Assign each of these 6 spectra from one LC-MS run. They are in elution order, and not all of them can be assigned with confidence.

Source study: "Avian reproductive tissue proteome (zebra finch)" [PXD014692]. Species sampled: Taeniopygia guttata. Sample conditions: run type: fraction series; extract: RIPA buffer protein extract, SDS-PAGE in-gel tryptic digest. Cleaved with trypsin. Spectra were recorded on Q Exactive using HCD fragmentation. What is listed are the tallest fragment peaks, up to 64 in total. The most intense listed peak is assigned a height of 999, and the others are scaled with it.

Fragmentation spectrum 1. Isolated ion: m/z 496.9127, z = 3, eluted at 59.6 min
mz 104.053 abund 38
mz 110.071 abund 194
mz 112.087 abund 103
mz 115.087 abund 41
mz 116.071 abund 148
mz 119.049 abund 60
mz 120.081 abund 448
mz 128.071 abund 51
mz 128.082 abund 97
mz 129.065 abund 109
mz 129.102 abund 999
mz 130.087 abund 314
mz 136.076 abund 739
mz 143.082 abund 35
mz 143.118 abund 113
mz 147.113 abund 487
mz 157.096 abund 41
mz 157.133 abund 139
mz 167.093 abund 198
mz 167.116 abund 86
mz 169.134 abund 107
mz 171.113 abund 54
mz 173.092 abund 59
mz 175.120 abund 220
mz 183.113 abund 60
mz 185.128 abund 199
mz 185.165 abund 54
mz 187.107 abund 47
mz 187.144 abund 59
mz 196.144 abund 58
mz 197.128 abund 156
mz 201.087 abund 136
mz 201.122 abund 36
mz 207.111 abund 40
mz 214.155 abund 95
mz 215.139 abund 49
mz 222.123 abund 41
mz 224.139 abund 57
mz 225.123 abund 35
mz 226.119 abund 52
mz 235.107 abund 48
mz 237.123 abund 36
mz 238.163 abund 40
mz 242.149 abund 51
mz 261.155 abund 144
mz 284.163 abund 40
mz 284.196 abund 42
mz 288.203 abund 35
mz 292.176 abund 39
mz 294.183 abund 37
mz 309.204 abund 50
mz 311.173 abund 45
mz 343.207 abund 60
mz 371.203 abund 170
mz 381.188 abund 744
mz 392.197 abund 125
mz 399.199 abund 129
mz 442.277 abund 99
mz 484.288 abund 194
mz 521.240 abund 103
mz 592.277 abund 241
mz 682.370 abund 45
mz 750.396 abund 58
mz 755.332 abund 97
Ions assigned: 104.053 -> immonium M, 120.081 -> immonium F, 129.102 -> y_1-H2O, 130.087 -> y_1-NH3, 136.076 -> immonium Y, 147.113 -> y_1, 261.155 -> y_2, 392.197 -> y_3, 521.240 -> y_4, 592.277 -> y_5, 755.332 -> y_6
Ranking:
  IKFNETYAEMNK at M+1: confident
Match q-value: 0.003 | Protein's organism: Taeniopygia guttata | Order not shown by the fragments: I1-T6

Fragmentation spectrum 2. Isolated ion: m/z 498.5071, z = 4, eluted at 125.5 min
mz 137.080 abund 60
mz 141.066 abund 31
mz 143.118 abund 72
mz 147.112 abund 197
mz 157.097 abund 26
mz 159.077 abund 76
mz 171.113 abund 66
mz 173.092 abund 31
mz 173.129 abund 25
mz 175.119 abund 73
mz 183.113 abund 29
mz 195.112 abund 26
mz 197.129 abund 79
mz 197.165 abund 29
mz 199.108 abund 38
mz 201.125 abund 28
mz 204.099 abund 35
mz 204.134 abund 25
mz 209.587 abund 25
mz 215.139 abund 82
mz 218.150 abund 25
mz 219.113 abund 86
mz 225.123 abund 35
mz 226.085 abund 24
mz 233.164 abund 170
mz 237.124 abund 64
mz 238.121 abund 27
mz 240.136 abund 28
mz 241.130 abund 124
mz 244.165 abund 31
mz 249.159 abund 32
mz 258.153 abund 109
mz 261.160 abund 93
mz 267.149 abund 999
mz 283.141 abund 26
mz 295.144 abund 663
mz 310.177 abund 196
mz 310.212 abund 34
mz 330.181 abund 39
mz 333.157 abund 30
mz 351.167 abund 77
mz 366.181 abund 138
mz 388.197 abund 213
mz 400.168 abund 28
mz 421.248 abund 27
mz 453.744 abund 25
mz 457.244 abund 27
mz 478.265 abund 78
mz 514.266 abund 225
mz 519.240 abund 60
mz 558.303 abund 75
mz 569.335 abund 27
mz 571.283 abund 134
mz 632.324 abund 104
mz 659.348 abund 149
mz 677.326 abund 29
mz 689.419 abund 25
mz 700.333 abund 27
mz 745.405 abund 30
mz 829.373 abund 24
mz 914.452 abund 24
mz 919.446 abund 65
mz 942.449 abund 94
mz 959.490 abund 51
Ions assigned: 147.112 -> y_1, 241.130 -> b_2-NH3, 258.153 -> b_2, 310.177 -> y_2, 457.244 -> y_3, 514.266 -> y_4, 571.283 -> b_5, 677.326 -> y_5, 700.333 -> b_6, 829.373 -> b_7, 914.452 -> a_8, 919.446 -> y_7, 942.449 -> b_8
Ranking:
  TRPTDEELKELYGFYK at M+2: confident
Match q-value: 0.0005 | Order not shown by the fragments: T1-R2, P3-D5, E10-L11

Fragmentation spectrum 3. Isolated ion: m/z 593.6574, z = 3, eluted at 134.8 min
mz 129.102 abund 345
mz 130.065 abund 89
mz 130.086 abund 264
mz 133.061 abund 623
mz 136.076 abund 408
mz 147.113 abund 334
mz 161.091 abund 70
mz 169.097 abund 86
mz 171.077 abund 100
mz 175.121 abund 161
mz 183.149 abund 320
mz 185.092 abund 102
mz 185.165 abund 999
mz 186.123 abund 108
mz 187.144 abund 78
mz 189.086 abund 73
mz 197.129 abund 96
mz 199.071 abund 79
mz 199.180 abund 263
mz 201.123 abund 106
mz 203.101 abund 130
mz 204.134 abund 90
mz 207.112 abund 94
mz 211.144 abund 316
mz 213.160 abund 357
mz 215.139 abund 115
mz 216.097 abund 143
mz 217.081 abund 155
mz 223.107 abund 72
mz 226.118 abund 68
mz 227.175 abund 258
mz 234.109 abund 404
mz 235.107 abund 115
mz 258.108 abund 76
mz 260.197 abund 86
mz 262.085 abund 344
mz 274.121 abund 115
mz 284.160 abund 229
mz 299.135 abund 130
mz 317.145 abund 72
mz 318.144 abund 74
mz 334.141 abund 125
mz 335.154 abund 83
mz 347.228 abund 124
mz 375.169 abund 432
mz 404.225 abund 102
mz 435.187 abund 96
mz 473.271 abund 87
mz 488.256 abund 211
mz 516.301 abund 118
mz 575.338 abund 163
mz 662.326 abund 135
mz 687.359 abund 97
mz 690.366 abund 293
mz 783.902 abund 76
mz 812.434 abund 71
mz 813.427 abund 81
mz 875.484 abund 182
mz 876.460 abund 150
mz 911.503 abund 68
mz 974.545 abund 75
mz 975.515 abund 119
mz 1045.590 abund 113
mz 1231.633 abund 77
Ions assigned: 129.102 -> y_1-H2O, 130.086 -> y_1-NH3, 147.113 -> y_1, 185.165 -> a_2, 213.160 -> b_2, 258.108 -> internal-GEA, 260.197 -> y_2, 334.141 -> internal-FGE, 347.228 -> y_3, 575.338 -> y_5, 783.902 -> y_14^2, 875.484 -> y_7, 974.545 -> y_8, 1045.590 -> y_9
Ranking:
  VLTSFGEAVK[+58.0055]NLDSIK: likely

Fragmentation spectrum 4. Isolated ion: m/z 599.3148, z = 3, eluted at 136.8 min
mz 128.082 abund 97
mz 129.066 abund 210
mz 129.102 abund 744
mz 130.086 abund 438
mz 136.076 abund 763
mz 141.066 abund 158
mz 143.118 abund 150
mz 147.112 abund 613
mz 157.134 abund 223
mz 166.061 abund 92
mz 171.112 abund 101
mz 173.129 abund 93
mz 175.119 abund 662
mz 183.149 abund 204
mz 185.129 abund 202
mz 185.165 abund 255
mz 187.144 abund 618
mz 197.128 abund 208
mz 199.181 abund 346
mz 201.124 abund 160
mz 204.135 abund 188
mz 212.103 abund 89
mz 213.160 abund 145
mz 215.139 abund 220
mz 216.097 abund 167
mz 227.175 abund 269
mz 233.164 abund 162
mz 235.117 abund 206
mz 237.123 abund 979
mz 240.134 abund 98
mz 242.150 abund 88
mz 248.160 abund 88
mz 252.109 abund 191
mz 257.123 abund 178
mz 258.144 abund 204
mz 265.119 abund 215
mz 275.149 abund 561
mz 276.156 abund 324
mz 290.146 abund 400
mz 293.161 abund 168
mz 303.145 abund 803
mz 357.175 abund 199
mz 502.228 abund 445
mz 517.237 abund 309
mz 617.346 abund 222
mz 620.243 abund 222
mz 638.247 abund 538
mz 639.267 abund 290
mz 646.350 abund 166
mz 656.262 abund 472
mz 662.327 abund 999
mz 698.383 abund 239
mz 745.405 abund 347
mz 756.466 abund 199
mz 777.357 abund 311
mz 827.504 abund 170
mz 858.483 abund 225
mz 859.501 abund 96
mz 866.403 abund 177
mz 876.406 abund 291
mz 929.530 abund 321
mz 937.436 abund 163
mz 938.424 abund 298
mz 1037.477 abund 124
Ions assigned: 129.102 -> y_1-H2O, 130.086 -> y_1-NH3, 147.112 -> y_1, 252.109 -> b_2, 258.144 -> y_2-H2O, 276.156 -> y_2, 357.175 -> internal-LQD, 617.346 -> y_5, 638.247 -> b_6-H2O, 656.262 -> b_6, 745.405 -> y_6, 858.483 -> y_7, 866.403 -> b_8, 929.530 -> y_8, 937.436 -> b_9
Ranking:
  NHETSSPLALQDLIEK at M+1: confident
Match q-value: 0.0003 | Protein's organism: Taeniopygia guttata | Order not shown by the fragments: N1-H2, E3-S6, P7-L8, D12-I14

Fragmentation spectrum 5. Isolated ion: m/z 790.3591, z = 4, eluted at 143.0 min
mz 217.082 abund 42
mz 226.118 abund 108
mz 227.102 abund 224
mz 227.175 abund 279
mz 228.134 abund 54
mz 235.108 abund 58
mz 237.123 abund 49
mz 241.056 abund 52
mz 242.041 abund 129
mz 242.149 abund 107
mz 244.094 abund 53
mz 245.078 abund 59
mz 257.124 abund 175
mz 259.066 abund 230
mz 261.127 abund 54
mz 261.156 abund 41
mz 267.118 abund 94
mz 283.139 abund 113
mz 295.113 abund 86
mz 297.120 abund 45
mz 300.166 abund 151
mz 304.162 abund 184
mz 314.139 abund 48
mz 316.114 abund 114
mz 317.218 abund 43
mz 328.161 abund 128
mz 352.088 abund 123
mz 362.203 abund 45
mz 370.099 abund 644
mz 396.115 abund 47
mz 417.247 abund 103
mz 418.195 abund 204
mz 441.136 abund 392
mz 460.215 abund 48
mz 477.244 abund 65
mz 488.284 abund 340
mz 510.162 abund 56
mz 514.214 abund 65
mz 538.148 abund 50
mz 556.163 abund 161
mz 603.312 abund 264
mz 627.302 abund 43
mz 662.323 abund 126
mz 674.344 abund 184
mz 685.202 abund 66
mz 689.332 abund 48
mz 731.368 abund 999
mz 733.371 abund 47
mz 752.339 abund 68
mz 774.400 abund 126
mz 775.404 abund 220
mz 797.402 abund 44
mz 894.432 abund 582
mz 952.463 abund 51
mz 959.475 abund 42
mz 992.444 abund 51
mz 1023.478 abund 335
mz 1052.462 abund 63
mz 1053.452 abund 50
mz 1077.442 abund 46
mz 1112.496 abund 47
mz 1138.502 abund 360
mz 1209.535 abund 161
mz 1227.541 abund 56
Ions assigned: no assignments
Ranking: unknown

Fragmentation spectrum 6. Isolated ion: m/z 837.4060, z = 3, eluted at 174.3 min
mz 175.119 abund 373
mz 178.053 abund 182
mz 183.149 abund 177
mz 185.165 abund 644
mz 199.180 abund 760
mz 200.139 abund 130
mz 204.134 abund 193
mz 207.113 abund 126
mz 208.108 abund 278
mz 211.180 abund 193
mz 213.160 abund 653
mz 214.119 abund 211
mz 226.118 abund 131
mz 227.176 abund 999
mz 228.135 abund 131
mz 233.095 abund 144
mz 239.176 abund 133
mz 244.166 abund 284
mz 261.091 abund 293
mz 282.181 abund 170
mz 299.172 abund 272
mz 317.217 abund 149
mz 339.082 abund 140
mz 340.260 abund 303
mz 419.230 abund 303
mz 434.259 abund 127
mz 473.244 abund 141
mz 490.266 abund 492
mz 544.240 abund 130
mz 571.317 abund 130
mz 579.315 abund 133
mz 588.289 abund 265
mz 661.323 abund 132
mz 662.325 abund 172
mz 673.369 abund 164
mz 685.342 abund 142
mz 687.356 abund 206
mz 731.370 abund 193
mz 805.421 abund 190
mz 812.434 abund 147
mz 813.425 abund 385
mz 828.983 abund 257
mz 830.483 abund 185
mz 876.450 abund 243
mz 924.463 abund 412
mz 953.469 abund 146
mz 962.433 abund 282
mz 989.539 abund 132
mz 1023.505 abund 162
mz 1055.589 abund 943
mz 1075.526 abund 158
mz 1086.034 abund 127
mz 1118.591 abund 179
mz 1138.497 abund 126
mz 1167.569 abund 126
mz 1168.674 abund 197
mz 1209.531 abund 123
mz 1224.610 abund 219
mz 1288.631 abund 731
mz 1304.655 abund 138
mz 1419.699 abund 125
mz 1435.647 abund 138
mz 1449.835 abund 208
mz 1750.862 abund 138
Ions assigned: 185.165 -> a_2, 213.160 -> b_2, 434.259 -> y_4, 473.244 -> b_4, 571.317 -> y_5, 805.421 -> y_7, 876.450 -> y_8, 924.463 -> y_17^2, 989.539 -> y_9, 1118.591 -> y_10, 1419.699 -> y_13, 1750.862 -> y_16
Ranking:
  VLMEMGPPYADSVELASFHSISK at M+2: confident
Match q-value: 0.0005 | Protein's organism: Taeniopygia guttata | Order not shown by the fragments: V1-L2, M3-E4, M5-G6, P8-A10, D11-V13, S17-F18, S20-K23